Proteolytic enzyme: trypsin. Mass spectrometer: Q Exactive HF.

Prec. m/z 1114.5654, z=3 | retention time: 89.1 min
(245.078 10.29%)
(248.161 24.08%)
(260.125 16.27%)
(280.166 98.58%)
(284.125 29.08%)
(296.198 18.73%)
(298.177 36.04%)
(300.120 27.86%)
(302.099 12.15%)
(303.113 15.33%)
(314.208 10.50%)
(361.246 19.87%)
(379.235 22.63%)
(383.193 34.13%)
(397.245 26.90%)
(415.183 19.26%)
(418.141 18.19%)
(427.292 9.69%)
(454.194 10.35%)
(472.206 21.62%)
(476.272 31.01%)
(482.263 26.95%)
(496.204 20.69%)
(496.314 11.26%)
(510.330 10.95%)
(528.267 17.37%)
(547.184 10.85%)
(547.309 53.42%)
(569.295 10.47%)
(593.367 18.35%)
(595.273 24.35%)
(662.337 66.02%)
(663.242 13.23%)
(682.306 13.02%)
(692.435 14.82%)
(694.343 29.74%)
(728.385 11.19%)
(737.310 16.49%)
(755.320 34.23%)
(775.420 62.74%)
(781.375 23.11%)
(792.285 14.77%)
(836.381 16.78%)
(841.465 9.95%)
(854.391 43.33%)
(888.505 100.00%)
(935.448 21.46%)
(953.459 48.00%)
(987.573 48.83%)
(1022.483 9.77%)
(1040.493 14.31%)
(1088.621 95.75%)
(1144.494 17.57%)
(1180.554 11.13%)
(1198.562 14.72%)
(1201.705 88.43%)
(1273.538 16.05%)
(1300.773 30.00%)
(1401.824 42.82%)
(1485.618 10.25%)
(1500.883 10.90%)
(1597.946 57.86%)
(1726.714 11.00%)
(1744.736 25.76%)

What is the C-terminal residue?
That is lysine (K).

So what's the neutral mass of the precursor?
3340.674 Da, which is the difference m/z − 1.00728 multiplied by 3.

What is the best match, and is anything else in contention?
TASPDPGEVVSSAC[+57.0215]AADEPVTVLTVILDADLTK (confidence 99%)

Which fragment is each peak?
m/z 248.161: y2 +TK
m/z 361.246: y3 +L
m/z 476.272: y4 +D
m/z 547.309: y5 +A
m/z 662.337: y6 +D
m/z 775.420: y7 +L
m/z 888.505: y8 +I
m/z 987.573: y9 +V
m/z 1088.621: y10 +T
m/z 1201.705: y11 +L
m/z 1300.773: y12 +V
m/z 1401.824: y13 +T
m/z 1500.883: y14 +V
m/z 1597.946: y15 +P
m/z 260.125: b3 +TAS
m/z 472.206: b5 +PD
m/z 755.320: b8 +PGE
m/z 854.391: b9 +V
m/z 953.459: b10 +V
m/z 1040.493: b11 +S
m/z 1198.562: b13 +SA
m/z 1744.736: b18
m/z 454.194: b5-18
m/z 737.310: b8-18
m/z 836.381: b9-18
m/z 935.448: b10-18
m/z 1022.483: b11-18
m/z 1180.554: b13-18
m/z 1726.714: b18-18
m/z 245.078: internal-DE
m/z 280.166: internal-PVT-18
m/z 284.125: internal-PGE
m/z 296.198: internal-TVL-18
m/z 298.177: internal-PVT
m/z 300.120: internal-SPD
m/z 302.099: internal-DAD
m/z 303.113: internal-AC[+57.0215]A
m/z 314.208: internal-TVL
m/z 383.193: internal-PGEV
m/z 397.245: internal-PVTV
m/z 415.183: internal-LDAD
m/z 418.141: internal-C[+57.0215]AAD
m/z 427.292: internal-LTVI
m/z 482.263: internal-PGEVV
m/z 496.204: internal-PDPGE
m/z 510.330: internal-PVTVL
m/z 569.295: internal-PGEVVS
m/z 595.273: internal-PDPGEV

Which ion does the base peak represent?
The annotation at m/z 888.505 is y8, which stands for the last 8 residues (ILDADLTK), charge 1+.

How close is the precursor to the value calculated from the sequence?
The error is +4.4 ppm relative to the theoretical m/z of 1114.5605.

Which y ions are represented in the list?
y2, y3, y4, y5, y6, y7, y8, y9, y10, y11, y12, y13, y14 and y15.